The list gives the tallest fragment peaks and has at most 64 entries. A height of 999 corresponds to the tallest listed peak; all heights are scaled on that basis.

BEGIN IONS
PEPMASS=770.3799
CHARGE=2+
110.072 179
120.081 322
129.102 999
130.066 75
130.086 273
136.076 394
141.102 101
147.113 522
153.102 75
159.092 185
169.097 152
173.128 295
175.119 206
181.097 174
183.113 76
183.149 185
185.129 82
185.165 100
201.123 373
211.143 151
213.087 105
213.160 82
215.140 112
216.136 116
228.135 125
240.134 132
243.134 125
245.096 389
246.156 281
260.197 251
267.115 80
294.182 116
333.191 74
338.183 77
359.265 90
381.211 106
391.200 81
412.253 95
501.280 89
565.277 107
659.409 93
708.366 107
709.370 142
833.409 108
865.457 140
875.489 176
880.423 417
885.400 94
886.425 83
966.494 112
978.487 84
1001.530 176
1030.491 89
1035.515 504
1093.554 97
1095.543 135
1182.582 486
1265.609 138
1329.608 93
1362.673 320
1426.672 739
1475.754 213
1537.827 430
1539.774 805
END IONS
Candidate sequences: {"LPM(+15.99)FGCTDATQVLK": 0.99}
Modified residues: oxidation on M3; Monoisotopic mass: 1538.7473 Da; Cleavages seen: 10 of 13; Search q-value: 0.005
Ions assigned: y1 at 147.113 | y2 at 260.197 | y3 at 359.265 | y6 at 659.409 | y8 at 875.489 | y9 at 978.487 | y10 at 1035.515 | y11 at 1182.582 | y12 at 1329.608 | y13 at 1426.672 | b2 at 211.143 | y1-H2O at 129.102 | y1-NH3 at 130.086 | y13-CH4SO at 1362.673 | b3-CH4SO at 294.182 | a2 at 183.149 | F immonium at 120.081

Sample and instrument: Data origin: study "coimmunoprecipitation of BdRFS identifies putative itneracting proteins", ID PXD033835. The sample material stems from Brachypodium distachyon. Conditions of this sample: material: leaf; health: healthy; extract: co-immunoprecipitation eluate, in-gel trypsin digest. Protease: trypsin. The data come from Q Exactive HF. Fragments with a clear isotope pattern were recalculated as singly charged ions.